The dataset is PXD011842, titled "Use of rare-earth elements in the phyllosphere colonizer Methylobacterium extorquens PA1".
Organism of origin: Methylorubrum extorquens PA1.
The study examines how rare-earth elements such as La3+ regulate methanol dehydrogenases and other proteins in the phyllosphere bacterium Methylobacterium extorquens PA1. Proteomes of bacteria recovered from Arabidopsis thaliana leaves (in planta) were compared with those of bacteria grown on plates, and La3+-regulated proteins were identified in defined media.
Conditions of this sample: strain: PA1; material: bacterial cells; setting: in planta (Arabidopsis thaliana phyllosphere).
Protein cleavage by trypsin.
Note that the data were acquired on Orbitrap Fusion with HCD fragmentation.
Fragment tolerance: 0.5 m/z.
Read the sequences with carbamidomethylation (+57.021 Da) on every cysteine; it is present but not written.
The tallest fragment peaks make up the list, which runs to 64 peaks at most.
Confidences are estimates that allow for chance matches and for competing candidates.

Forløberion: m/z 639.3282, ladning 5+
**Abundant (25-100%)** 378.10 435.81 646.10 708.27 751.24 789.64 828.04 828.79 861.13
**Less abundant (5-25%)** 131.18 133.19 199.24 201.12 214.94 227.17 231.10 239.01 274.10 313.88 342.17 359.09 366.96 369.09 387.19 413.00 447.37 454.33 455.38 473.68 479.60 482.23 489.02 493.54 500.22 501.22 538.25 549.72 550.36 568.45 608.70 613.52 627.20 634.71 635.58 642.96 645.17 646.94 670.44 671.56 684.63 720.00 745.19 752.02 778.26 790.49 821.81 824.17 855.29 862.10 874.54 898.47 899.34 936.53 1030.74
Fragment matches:
- y5++, 313.88
- y6++ +E, 378.10
- y7++ +D, 435.81
- y8++ +D, 493.54
- y9++ +L, 549.72
- y12++ +AGI, 670.44
- y13++ +V, 720.00
- y17+++, 646.10
- y18+++ +D, 684.63
- y19+++ +A, 708.27
- y20+++ +E, 751.24
- y21+++ +D, 789.64
- y22+++ +D, 828.04
- y23+++ +V, 861.13
- b3 +SAD, 274.10
- b4 +I, 387.19
- b5 +L, 500.22
- b6 +I, 613.52
- b5-H2O, 482.23
- a2, 131.18
- b15++ or y22-H2O+++, 821.81
- b5 13C, 501.22
Ranking:
1. SADILIVDDEADIRDLVAGILDDEGHRTR (confident, 99%)
Modified residues: none
Explained intensity: 61%
Cleavages seen: 17 of 28
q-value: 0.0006
Species: Methylorubrum extorquens
Measured neutral mass: 3191.605 Da
Stretches of unproven order: S1-D3, I13-L16, A18-I20, G25-R29